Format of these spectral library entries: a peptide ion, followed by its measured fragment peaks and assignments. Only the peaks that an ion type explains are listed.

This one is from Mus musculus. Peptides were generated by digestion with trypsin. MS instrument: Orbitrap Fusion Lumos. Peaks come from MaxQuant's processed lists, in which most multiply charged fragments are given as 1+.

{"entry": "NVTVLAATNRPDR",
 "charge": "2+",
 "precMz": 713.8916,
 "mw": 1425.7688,
 "ms2": [[175.119,51,"y1"],[186.124,32,"a2"],[214.119,23,"b2"],[273.120,59,"y2-NH3"],[297.156,22,"b3-H2O"],[315.167,15,"b3"],[387.199,13,"y3"],[396.224,22,"b4-H2O"],[607.335,24,"y11++"],[704.887,21,"parent-H2O++"],[812.401,15,"y7-NH3"],[882.451,10,"y8-H2O"],[883.436,24,"y8-NH3"],[900.462,12,"y8"],[996.520,34,"y9-NH3"],[1013.544,12,"y9"],[1040.577,10,"b10"],[1196.634,19,"y11-NH3"],[1252.661,60,"b12"],[1426.775,1000,"parent"]]}
Confidence: 0.99

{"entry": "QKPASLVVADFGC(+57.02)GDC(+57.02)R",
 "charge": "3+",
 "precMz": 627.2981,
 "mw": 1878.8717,
 "ms2": [[171.113,52,"int VA"],[175.119,113,"y1"],[239.150,53,"b2-H2O"],[240.134,102,"b2-NH3"],[256.130,65,"int PAS"],[286.141,100,"int VAD"],[313.189,53,"b6++"],[335.150,666,"y2"],[369.215,130,"int PASL"],[436.164,77,"y7++"],[468.283,167,"int PASLV"],[507.199,236,"y4"],[607.354,128,"b6-H2O"],[608.341,137,"b6-NH3"],[625.370,183,"b6"],[667.229,258,"y5"],[706.423,247,"b7-H2O"],[707.411,318,"b7-NH3"],[724.251,1000,"y6"],[724.435,308,"b7"],[871.317,755,"y7"],[986.346,888,"y8"],[992.536,63,"b10-NH3"],[1009.560,216,"b10"],[1039.373,60,"y9-H2O"],[1057.382,644,"y9"],[1156.450,270,"y10"]]}
Confidence: 0.99